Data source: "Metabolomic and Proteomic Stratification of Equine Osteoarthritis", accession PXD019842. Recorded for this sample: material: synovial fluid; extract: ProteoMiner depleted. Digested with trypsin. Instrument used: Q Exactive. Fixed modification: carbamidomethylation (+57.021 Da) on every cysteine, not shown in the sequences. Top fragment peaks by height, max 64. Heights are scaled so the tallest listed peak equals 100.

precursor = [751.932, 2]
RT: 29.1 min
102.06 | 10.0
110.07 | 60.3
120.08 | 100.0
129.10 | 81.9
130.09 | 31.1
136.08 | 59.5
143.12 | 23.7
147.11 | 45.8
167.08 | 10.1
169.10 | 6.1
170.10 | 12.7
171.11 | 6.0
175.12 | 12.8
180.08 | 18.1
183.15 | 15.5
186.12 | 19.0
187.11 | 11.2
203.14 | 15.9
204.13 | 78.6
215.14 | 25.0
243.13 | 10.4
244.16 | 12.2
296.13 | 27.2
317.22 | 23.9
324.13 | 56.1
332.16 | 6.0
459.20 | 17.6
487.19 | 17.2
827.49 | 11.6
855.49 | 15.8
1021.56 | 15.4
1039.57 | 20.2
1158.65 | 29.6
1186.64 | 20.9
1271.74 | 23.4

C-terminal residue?
K, that is, lysine.

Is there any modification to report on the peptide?
No, none.

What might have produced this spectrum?
ELLTRELPSFLGK - 99%

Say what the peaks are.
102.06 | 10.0 a1
110.07 | 60.3 none
120.08 | 100.0 F immonium
129.10 | 81.9 y1-H2O
130.09 | 31.1 y1-NH3
136.08 | 59.5 none
143.12 | 23.7 int(LG-CO)
147.11 | 45.8 y1
167.08 | 10.1 none
169.10 | 6.1 none
170.10 | 12.7 none
171.11 | 6.0 int(LG)
175.12 | 12.8 none
180.08 | 18.1 none
183.15 | 15.5 none
186.12 | 19.0 y2-H2O
187.11 | 11.2 y2-NH3
203.14 | 15.9 none
204.13 | 78.6 y2
215.14 | 25.0 a2
243.13 | 10.4 b2
244.16 | 12.2 none
296.13 | 27.2 none
317.22 | 23.9 y3
324.13 | 56.1 none
332.16 | 6.0 int(PSF)
459.20 | 17.6 none
487.19 | 17.2 none
827.49 | 11.6 a7
855.49 | 15.8 b7
1021.56 | 15.4 b9-H2O
1039.57 | 20.2 b9
1158.65 | 29.6 a10
1186.64 | 20.9 b10
1271.74 | 23.4 none